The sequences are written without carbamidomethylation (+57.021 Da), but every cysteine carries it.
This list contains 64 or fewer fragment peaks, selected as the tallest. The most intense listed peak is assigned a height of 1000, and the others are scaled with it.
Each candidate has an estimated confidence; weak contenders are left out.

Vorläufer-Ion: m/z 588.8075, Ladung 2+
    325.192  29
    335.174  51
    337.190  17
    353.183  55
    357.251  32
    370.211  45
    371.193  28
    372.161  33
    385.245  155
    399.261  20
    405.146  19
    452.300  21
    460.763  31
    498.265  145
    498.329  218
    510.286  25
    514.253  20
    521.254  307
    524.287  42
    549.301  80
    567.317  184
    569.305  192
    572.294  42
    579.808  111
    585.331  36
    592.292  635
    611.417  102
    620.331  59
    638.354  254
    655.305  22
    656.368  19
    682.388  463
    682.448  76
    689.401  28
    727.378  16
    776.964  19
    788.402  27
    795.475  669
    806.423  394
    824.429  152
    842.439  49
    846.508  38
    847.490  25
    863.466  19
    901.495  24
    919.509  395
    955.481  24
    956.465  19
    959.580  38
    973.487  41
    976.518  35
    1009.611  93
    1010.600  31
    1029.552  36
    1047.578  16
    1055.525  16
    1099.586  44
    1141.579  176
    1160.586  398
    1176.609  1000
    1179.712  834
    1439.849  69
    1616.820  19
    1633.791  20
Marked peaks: y3 +MGK = 335.174 | y4 +W = 521.254 | y5 +A = 592.292 | y6 +K[hydroxyisobutyryl] = 806.423 | y7 +L = 919.509 | y8 +Q = 1047.578 | y8++ = 524.287 | b3 +EQL = 371.193 | b4 +K[hydroxyisobutyryl] = 585.331 | b5 +A = 656.368 | b6 +W = 842.439 | b7 +M = 973.487 | b3-H2O = 353.183 | b4-H2O = 567.317 | b5-H2O = 638.354 | b6-H2O = 824.429 | b7-H2O = 955.481 | b7-NH3 = 956.465 | prec-H2O++ = 579.808 | prec = 1176.609 | LK[hydroxyisobutyryl]A internal = 399.261
Possible identities:
  EQLK[hydroxyisobutyryl]AWMGK - probable
Formula: C53H85N13O15S | Calculated mass: 1175.6009 Da | Protein match: Serpin H1 (Serpinh1, P19324) | Observed mass: 1175.600 Da

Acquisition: This sample is of Mus musculus origin. The study asks whether protein lactylation drives the transition from acute kidney injury to chronic kidney disease in mice. Severe and moderate ischemic AKI models (35 or 25 min bilateral renal ischemia) were compared, and the lactylome of kidney tissue was profiled over time after injury. Sample conditions: material: kidney. Digestion enzyme: trypsin. The instrument used was timsTOF Pro. These are deconvoluted peaks, so an ion of higher charge, the precursor included, can appear at its 1+ m/z.